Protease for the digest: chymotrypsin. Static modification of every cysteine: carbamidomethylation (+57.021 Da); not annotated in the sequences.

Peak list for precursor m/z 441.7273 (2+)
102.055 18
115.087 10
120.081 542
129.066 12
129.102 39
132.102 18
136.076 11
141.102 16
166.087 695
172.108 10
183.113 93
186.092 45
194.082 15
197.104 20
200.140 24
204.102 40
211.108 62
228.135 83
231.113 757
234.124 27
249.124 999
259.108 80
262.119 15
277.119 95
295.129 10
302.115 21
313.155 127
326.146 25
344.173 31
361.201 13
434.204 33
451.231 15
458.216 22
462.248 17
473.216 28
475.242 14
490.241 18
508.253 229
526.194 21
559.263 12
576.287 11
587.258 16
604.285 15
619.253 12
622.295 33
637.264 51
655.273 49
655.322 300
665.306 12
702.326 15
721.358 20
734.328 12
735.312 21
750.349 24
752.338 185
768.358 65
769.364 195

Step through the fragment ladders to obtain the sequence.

Neutral precursor mass: 881.440 Da, from m/z 441.7273 at charge 2+.

The y ions, taken from the C-terminus, build up from water plus a proton (19.018):
y1 166.087: +147.069 = F
y2 295.129: +129.042 = E
y3 451.231: +156.102 = R
y4 508.253: +57.022 = G
y5 655.322: +147.069 = F
y6 769.364: +114.042 = N
Remaining mass between the last y ion and MH+: 113.08 = L/I

Spectrum assigned to LNFGREF (calc. 881.440 Da). Note that the steps do not separate L from I.

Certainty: secure
Peak identities:
mz,ion
166.087,y1
120.081,immonium F
655.322,y5
508.253,y4
769.364,y6
752.338,y6-NH3
277.119,y2-H2O
228.135,b2
211.108,b2-NH3
434.204,y3-NH3
234.124,internal NF-CO
200.140,a2
102.055,immonium E
490.241,y4-H2O
451.231,y3
262.119,internal NF
475.242,internal NFGR
361.201,internal FGR
295.129,y2